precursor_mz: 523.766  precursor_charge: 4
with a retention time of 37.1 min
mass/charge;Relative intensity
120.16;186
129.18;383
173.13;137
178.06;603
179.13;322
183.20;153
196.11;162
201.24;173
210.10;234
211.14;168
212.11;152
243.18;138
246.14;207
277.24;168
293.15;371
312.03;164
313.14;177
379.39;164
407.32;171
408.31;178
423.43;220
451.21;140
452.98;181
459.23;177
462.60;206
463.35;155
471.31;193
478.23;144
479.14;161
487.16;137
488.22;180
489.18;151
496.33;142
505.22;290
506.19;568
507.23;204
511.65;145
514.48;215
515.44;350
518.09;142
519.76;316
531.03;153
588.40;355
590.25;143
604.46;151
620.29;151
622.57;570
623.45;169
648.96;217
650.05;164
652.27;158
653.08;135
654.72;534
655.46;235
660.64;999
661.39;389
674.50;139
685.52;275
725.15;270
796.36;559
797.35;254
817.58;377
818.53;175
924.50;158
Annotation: 652.27 is y4, 796.36 is y6 +GS, 924.50 is y7 +K, 674.50 is y10(2+) +YLF, 725.15 is y11(2+) +T, 817.58 is y13(2+) +GK, 588.40 is y14(3+) +Q, 622.57 is y15(3+) +C, 660.64 is y16(3+) +N, 459.23 is b4, 511.65 is b9(2+), 648.96 is b11(2+) +FK, 506.19 is y3-18, 210.10 is b2-18, 313.14 is b3-18, 120.16 is immonium F, 507.23 is y3-18 isotope, 797.35 is y6 isotope
What it could be: {"INCQGKTYLFKGSQYWR": "99%"}
Mods: none
Elemental formula: C96H142N26O25S
Bond coverage: 10 of 16
Observed mass: 2091.035 Da

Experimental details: Sampled organism(s): Homo sapiens. Sample details: material: cerebrospinal fluid. Protease for the digest: trypsin. Instrument and fragmentation method: Orbitrap Fusion Lumos, HCD. Fragment masses are of low resolution, good to about 0.5 m/z.